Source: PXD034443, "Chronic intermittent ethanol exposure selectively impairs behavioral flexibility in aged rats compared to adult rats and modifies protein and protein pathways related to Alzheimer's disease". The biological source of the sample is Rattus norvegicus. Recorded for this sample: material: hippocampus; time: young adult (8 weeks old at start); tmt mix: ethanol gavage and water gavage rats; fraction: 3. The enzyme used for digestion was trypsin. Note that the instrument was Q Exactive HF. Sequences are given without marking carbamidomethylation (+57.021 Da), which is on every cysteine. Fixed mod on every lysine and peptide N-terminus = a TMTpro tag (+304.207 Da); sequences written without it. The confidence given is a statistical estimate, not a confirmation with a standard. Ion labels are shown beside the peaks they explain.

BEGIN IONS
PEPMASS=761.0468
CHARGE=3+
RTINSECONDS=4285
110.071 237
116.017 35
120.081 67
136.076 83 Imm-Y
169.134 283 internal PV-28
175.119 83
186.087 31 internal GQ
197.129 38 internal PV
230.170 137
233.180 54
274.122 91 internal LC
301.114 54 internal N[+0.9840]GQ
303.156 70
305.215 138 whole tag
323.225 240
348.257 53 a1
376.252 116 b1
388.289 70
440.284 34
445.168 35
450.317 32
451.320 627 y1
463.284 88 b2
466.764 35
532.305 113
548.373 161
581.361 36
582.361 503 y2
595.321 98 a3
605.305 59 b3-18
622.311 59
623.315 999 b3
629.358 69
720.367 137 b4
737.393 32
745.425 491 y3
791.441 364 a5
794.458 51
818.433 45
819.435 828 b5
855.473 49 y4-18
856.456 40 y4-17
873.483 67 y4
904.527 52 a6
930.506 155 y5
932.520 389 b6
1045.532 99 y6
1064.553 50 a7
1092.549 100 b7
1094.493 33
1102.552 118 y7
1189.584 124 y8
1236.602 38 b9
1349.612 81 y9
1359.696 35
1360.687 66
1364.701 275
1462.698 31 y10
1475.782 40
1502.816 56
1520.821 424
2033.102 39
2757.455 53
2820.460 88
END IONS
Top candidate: ASCPVLCSGN[+0.9840]GQYMK 99%
Chemical formula: C84[13C]14H159N21[15N]4O30S3 | Error: -0.5 ppm | Share of listed intensity explained: 70% | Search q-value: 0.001 | Measured neutral mass: 2280.119 Da